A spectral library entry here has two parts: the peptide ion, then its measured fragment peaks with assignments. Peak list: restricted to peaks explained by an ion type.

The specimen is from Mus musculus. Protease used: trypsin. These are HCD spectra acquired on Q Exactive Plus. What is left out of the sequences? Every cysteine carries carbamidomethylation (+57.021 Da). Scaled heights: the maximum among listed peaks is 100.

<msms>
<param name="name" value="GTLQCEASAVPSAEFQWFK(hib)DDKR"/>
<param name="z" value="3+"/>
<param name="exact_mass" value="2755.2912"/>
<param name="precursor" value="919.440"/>
<mzs>101.0706 120.0806 133.0425 159.0764 159.0918 175.1190 212.1026 230.1152 254.1506 303.2141 359.1581 361.1198 385.1718 418.2396 533.2672 747.4002 861.9163 870.4243 894.4750 1080.5507 1191.5898 1208.6044 1355.6892 1356.6934 1484.7223 1739.8557</mzs>
<intensities>15 26 16 19 10 37 29 12 48 89 13 31 27 20 10 31 10 100 49 53 12 30 29 31 13 38</intensities>
<annotation>"imm. Q" "imm. F" "imm. C(cam)" "b2" "imm. W" "y1" "int. ASA-H2O" "int. ASA" "b3-H2O" "y2" "int. DDK" "int. CEA" "int. PSAE" "y3" "y4" "y5" "y13-NH3 2+" "y13 2+" "y6" "y7" "y8-NH3" "y8" "y9" "y9 13C" "y10" "y13"</annotation>
</msms>
Confidence: high

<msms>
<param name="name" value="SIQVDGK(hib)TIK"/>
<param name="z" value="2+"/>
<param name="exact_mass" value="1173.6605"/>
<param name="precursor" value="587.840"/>
<mzs>101.0713 129.1027 130.0862 147.1131 173.1289 183.1135 200.1397 201.1238 228.1347 242.1507 260.1976 272.1600 329.1833 361.2449 365.2111 374.2180 387.1874 400.1868 478.7759 488.2356 575.3809 632.4000 729.4167 730.4077 747.4272 828.4884 846.4966 956.5452 957.5308 974.5593</mzs>
<intensities>18 5 4 11 100 15 9 20 4 3 4 2 16 11 2 4 7 2 21 5 5 17 6 4 59 4 32 7 19 13</intensities>
<annotation>"imm. Q" "y1-H2O" "y1-NH3" "y1" "a2" "b2-H2O" "int. QV-CO" "b2" "int. QV" "int. IQ" "y2" "int. GK(hib)" "b3" "y3" "y6-H2O 2+" "y6 2+" "int. DGK(hib)" "int. QVDG" "y8-H2O 2+" "int. DGK(hib)T" "y4" "y5" "y6-H2O" "y6-NH3" "y6" "y7-H2O" "y7" "y8-H2O" "y8-NH3" "y8"</annotation>
</msms>
Confidence: high

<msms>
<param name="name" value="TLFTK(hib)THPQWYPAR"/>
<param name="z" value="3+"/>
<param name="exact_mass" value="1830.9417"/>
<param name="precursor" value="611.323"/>
<mzs>101.0714 110.0715 120.0811 136.0756 175.1195 187.1447 211.1197 215.1397 221.1286 226.1197 239.1151 249.1242 288.1923 298.1787 316.1873 326.1829 343.2101 399.2260 412.1999 417.2331 445.2482 459.2390 463.2564 489.2486 506.2750 527.7683 554.2918 575.2653 578.2855 685.3563 692.3540 726.8801 735.8829 800.4140 800.9133 803.3923 809.4169 809.9160 820.4157 900.4460 917.4668 1054.5212 1155.5812</mzs>
<intensities>7 12 20 2 8 100 3 17 5 5 6 2 2 2 6 6 11 2 2 5 6 3 2 2 7 4 3 2 3 8 9 3 10 3 4 2 11 12 5 3 73 12 10</intensities>
<annotation>"imm. Q" "imm. H" "imm. F" "imm. Y" "y1" "a2" "int. TH-CO" "b2" "int. FT-CO" "int. PQ" "int. TH" "int. FT" "int. TK(hib)-CO" "int. TK(hib)-H2O" "int. TK(hib)" "y3-NH3" "y3" "int. TK(hib)T-H2O" "int. PQW" "int. TK(hib)T" "b4-H2O" "y7 2+" "b4" "y4-NH3" "y4" "y8 2+" "int. TK(hib)TH" "int. PQWY" "y9 2+" "y10 2+" "y5" "y11-H2O 2+" "y11 2+" "y12-H2O 2+" "y12-H2O 2+ 13C" "y6-NH3" "y12 2+" "y12 2+ 13C" "y6" "y7-NH3" "y7" "y8" "y9"</annotation>
</msms>
Confidence: high